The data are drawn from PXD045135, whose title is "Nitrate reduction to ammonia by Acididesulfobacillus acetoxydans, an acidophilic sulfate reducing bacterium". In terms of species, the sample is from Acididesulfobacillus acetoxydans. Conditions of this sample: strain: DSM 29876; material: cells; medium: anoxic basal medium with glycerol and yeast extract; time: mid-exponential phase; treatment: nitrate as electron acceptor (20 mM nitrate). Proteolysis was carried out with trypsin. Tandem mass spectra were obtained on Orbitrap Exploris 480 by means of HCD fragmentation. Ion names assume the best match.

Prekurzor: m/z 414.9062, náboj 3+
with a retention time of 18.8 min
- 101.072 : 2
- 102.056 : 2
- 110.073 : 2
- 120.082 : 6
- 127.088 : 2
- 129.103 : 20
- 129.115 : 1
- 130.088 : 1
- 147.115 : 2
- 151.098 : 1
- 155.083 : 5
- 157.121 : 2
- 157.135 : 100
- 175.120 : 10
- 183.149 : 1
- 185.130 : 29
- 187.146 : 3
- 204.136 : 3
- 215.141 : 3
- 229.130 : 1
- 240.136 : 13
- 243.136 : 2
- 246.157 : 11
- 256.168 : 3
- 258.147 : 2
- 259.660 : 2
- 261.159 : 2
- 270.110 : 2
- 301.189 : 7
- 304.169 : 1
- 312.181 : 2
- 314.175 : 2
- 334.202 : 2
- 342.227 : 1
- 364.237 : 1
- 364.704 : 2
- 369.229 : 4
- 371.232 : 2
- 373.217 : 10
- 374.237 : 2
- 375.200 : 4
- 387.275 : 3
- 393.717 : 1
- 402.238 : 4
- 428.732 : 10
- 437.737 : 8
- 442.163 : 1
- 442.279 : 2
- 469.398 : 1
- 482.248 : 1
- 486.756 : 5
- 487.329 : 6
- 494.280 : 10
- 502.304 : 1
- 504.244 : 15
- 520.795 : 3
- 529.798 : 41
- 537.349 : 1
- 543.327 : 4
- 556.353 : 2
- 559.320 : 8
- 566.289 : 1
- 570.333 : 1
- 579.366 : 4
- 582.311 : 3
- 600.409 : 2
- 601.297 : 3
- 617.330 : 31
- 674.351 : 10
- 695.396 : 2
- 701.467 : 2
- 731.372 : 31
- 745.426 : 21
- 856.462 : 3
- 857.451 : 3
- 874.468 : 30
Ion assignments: y1 at 175.120; y2 at 246.157; y3 at 375.200; y4 at 504.244; y5 at 617.330; y6 at 745.426; y6++ at 373.217; y7 at 874.468; y7++ at 437.737; y8++ at 494.280; y9++ at 529.798; b2 at 185.130; b3 at 256.168; y2-NH3 at 229.130; y6-NH3++ at 364.704; y7-H2O at 856.462; y7-H2O++ at 428.732; y9-H2O++ at 520.795; a2 at 157.135; internal-IE-CO at 215.141; internal-EK-H2O at 240.136; internal-IE at 243.136; internal-EK at 258.147; internal-AIE at 314.175; internal-IEK at 371.232; immonium E at 102.056; immonium R at 129.115
Sequence: AIAIEKLEEAR - very likely
PTMs: none | Molecular formula: C54H95N15O18 | Matched intensity: 68% | Bonds covered: 9 of 10 | Neutral mass: 1241.697 Da | Stretches of unproven order: A1-I2
Likely also present: LLHAM(+15.99)IFTPGK [z=3] - y1 at 147.115; y2 at 204.136; y3 at 301.189; b3 at 364.237; y4 at 402.238; b5 at 582.311; b6 at 695.396